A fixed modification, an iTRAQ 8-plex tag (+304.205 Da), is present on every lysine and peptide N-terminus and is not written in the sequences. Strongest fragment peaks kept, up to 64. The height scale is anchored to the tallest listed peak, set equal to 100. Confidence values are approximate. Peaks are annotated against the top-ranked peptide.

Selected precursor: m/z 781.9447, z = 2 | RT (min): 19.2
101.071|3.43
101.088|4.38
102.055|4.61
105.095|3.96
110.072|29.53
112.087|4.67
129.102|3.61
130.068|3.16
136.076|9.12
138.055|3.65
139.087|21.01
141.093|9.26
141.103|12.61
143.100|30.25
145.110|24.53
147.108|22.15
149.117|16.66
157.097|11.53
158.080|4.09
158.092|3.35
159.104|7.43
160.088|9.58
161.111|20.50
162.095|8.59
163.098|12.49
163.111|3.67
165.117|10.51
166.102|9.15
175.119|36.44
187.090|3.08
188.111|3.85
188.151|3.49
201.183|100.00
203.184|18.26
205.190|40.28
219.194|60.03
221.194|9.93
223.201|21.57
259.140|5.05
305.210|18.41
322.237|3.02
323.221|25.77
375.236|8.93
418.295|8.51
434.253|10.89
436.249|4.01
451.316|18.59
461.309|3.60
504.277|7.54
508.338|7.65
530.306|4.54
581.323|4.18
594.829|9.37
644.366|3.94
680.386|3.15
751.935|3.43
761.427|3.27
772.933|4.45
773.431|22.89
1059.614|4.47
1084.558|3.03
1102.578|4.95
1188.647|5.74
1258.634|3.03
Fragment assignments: [(175.12, "y1"), (375.24, "y3"), (504.28, "y4"), (1102.58, "y9"), (461.31, "b1"), (1059.61, "b6"), (530.31, "b6++"), (1188.65, "b7"), (594.83, "b7++"), (644.37, "b8++"), (158.09, "y1-NH3"), (259.14, "y2-NH3"), (1084.56, "y9-H2O"), (772.93, "precursor-H2O++"), (773.43, "precursor-NH3++"), (102.06, "imm. E"), (112.09, "imm. R-NH3")]
Hits:
  RENLLEEVTR	confident
Chemical formula: C59[13C]7H115N20[15N]O22
From protein: 4-aminobutyrate aminotransferase, mitochondrial (A0A3Q1G5L0)
Protein positions: 377-386
Order taken from the database: E2-E6

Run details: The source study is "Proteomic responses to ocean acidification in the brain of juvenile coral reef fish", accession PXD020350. The sample originates from Acanthochromis polyacanthus. Recorded for this sample: material: whole brain; time: juvenile, 5 weeks old; extract: protein, tryptic peptides, SCX fractionated; mixed channels: control and elevated CO2 (short-term, long-term, inter-generational) for sensitive and tolerant parental phenotypes. Digestion was done with trypsin. Instrument = Q Exactive HF.